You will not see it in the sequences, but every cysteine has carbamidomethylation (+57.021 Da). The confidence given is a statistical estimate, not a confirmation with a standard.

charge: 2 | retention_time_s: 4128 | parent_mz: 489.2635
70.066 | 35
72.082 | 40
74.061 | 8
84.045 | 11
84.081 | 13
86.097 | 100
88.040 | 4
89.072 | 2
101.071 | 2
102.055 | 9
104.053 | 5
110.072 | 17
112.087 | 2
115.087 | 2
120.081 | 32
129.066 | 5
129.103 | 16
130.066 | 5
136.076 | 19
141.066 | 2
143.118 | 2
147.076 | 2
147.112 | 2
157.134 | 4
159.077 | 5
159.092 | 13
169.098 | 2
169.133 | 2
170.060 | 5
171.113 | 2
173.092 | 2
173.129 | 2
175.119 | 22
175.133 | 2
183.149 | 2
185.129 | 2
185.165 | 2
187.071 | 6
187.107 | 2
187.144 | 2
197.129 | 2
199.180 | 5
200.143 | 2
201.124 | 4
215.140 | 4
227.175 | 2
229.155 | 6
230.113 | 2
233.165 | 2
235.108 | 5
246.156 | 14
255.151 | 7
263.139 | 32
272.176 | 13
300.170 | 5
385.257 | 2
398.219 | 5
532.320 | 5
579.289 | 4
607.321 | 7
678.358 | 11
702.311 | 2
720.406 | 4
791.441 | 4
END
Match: WLVFADAR (99%)
Mods: none; Matched intensity: 49%; Cleavages seen: 5 of 7; From protein: Polyketide synthase (MXAN_4527, Q1D3S8); Neutral mass: 976.512 Da
Fragment matches: 86.097 imm(L/I); 72.082 imm(V); 120.081 imm(F); 175.119 y1; 246.156 y2; 272.176 a2; 159.092 imm(W); 678.358 y6; 187.071 int(AD); 300.170 b2; 159.077 int(AD-CO); 579.289 y5; 88.040 imm(D); 791.441 y7; 112.087 imm(R-NH3)

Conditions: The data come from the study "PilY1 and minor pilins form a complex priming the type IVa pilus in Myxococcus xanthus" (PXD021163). This one is from Myxococcus xanthus DK 1622. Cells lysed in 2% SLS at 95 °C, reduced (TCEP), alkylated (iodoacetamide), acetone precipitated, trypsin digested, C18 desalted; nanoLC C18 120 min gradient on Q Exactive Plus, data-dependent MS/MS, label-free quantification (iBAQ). Recorded for this sample: strain: DK1622 derivative. The sample was digested using trypsin.